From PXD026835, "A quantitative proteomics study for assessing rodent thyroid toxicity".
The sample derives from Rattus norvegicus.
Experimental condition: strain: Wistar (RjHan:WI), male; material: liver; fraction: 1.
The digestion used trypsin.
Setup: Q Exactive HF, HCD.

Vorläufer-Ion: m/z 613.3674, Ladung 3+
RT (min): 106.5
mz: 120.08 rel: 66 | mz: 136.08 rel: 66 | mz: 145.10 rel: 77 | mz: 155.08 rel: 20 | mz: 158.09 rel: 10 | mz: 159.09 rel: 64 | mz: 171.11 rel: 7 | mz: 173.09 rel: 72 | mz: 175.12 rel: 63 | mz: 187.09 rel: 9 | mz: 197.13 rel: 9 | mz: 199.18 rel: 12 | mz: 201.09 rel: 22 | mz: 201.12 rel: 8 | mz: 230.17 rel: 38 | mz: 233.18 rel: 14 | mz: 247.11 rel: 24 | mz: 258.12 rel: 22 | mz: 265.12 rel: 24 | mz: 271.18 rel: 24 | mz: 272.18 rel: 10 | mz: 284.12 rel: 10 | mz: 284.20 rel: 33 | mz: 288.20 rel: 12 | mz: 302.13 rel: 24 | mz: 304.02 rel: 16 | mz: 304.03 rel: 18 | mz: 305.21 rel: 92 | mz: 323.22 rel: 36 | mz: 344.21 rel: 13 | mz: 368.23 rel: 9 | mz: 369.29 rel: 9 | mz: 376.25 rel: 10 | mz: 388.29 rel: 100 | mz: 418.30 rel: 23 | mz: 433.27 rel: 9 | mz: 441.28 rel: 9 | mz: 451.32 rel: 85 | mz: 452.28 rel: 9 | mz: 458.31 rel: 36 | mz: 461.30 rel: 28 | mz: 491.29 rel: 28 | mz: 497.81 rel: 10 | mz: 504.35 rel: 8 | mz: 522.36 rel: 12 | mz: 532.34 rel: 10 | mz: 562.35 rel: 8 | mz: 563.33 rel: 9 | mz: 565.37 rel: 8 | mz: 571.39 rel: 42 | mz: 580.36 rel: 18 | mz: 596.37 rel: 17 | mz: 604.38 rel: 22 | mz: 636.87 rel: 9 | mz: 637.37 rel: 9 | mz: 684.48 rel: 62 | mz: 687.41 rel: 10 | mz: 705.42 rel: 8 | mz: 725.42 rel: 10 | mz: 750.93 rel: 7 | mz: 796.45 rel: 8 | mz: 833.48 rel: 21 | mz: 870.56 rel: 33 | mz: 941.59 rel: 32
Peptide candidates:
#1 TAEYK(tmtpro)AWLLGLLR (secure)
Monoisotopic mass: 1837.0786 Da | Explained intensity: 49%
Fragment annotation: 136.08 is imm. Y, 145.10 is a2, 155.08 is b2-H2O, 158.09 is y1-NH3, 159.09 is imm. W, 173.09 is b2, 175.12 is y1, 271.18 is y2-NH3, 284.12 is b3-H2O, 284.20 is internal-LLG, 288.20 is y2, 302.13 is b3, 305.21 is intact tag, 441.28 is y4-NH3, 458.31 is y4, 571.39 is y5, 684.48 is y6, 725.42 is internal-EYK(tmtpro), 796.45 is internal-AEYK(tmtpro), 870.56 is y7, 941.59 is y8